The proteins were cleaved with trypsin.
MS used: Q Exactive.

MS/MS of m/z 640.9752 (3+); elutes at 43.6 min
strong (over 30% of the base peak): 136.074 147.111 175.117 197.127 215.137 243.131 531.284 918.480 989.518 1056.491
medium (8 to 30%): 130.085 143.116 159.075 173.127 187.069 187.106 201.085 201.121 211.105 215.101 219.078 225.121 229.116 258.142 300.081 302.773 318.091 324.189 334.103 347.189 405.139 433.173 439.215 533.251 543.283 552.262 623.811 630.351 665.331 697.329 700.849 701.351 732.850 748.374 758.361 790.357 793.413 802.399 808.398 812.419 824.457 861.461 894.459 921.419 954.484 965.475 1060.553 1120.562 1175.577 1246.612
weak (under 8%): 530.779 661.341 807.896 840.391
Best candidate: ELVDAM(ox)ADAAGISKADAEK (90%)
PTMs: oxidation on M6; Chemical formula: C79H133N21O32S; Calculated mass: 1919.9146 Da; Error: -5.6 ppm; Matched intensity: 62%; Bond coverage: 15 of 18; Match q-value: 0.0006; Neutral mass: 1919.904 Da; Order not shown by the fragments: E1-L2, A15-D16, A17-E18
What each peak is: 130.085 [y_1-NH3], 147.111 [y_1], 159.075 [internal DA-CO], 173.127 [internal IS-CO], 187.069 [internal DA], 187.106 [internal VD-CO], 201.085 [internal AE], 201.121 [internal IS], 215.101 [internal VD], 215.137 [a_2], 219.078 [internal AM(ox)], 225.121 [b_2-H2O], 243.131 [b_2], 258.142 [y_2-H2O], 324.189 [b_3-H2O], 334.103 [internal DAM(ox)], 347.189 [y_3], 405.139 [internal DAM(ox)A], 433.173 [internal VDAM(ox)], 439.215 [b_4-H2O], 530.779 [y_11^2], 533.251 [y_5], 623.811 [y_13^2], 661.341 [y_6], 665.331 [y_14-CH4SO^2], 697.329 [y_14^2], 700.849 [y_15-CH4SO^2], 701.351 [y_15-CH4SO^2 M+1], 732.850 [y_15^2], 748.374 [y_7], 758.361 [y_16-CH4SO^2], 790.357 [y_16^2], 861.461 [y_8], 918.480 [y_9], 989.518 [y_10], 1060.553 [y_11], 1175.577 [y_12], 1246.612 [y_13]